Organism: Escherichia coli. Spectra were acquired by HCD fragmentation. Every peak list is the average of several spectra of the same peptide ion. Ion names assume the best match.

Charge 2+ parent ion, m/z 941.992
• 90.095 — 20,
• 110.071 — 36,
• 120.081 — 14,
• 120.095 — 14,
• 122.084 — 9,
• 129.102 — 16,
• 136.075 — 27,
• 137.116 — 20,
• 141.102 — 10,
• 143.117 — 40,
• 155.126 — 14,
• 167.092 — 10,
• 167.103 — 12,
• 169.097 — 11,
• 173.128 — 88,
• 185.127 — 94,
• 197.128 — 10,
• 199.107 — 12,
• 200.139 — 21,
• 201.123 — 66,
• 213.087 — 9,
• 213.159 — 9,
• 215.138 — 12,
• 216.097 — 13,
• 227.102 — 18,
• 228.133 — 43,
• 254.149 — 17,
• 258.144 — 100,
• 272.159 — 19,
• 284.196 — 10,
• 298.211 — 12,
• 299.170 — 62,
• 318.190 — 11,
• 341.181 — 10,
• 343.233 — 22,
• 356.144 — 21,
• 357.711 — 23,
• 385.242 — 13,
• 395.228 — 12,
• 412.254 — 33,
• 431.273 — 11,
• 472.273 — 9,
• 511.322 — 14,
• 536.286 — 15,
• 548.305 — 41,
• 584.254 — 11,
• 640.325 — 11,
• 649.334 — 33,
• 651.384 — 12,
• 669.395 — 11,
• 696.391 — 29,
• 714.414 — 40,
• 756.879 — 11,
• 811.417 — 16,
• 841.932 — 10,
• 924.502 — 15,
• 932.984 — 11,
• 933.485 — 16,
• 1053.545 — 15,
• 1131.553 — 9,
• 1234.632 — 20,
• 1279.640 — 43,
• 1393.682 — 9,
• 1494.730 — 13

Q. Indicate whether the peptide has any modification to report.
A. Yes. To report: a heavy SILAC label on R12 and a heavy SILAC label on R16.

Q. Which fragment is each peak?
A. 185.127 (y1+ +R(+10)), 298.211 (y2+ +L), 385.242 (y3+ +S), 548.305 (y4+ +Y), 714.414 (y5+ +R(+10)), 536.286 (y8++ +EID), 649.334 (y10++ +PE), 756.879 (y12++ +TN), 841.932 (y14++ +GI), 201.123 (b2+ +SL), 258.144 (b3+ +G), 472.273 (b5+ +IT), 1279.640 (y10-H2O+), 640.325 (y10-H2O++), 1393.682 (y11-H2O+), 1494.730 (y12-H2O+), 173.128 (a2+), 932.984 (parent-H2O++), 933.485 (parent-NH3++), 197.128 (internal-IT-H2O), 199.107 (internal-PE-CO), 215.138 (internal-IT), 216.097 (internal-TN), 227.102 (internal-PE), 254.149 (internal-GIT-H2O), 272.159 (internal-GIT), 284.196 (internal-LGI), 356.144 (internal-PEE), 395.228 (internal-IDR(+10)), 584.254 (internal-PEEID), 136.075 (imm. Y)

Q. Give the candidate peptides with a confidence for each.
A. SLGITNPEEIDR(+10)YSLR(+10) (confidence 0.99)

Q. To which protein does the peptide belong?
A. UPF0325 protein YaeH (yaeH, P62768), residues 7 to 22.

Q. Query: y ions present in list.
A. y1, y2, y3, y4, y5, y8, y10, y12 and y14.

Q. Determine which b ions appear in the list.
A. b2, b3 and b5.